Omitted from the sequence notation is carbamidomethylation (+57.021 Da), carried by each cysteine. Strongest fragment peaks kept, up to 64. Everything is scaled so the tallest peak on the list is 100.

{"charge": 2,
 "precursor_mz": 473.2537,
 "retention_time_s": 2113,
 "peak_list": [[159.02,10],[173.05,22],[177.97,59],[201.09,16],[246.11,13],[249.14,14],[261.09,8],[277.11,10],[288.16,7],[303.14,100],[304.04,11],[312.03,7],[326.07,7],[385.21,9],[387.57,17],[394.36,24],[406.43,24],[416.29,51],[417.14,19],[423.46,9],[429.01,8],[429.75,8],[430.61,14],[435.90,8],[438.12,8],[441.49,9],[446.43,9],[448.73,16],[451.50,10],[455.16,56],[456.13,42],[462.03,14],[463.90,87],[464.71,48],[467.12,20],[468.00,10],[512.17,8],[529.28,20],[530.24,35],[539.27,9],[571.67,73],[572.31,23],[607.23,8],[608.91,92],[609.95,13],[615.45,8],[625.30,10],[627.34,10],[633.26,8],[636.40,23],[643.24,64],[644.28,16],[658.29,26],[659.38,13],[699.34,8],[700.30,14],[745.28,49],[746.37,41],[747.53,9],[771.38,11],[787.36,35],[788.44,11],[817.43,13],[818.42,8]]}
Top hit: SAEELLGAR [99%]
Mods: none | Error: +0.1 ppm | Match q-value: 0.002 | Measured neutral mass: 944.493 Da | Residues whose order the peaks leave open: none
Labelled peaks: y2 at 246.11 | y3 at 303.14 | y4 at 416.29 | y5 at 529.28 | y6 at 658.29 | y7 at 787.36 | y7++ at 394.36 | y8++ at 429.75 | b2 at 159.02 | b3 at 288.16 | b5 at 530.24 | b6 at 643.24 | b7 at 700.30 | b8 at 771.38 | b5-H2O at 512.17 | b6-H2O at 625.30 | p-H2O++ at 463.90 | b6 M+1 at 644.28 | y6 M+1 at 659.38 | y7 M+1 at 788.44

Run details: Enzymatic digestion was performed using trypsin. Fragmentation type: CID. Expect fragment mass errors of up to 0.5 m/z.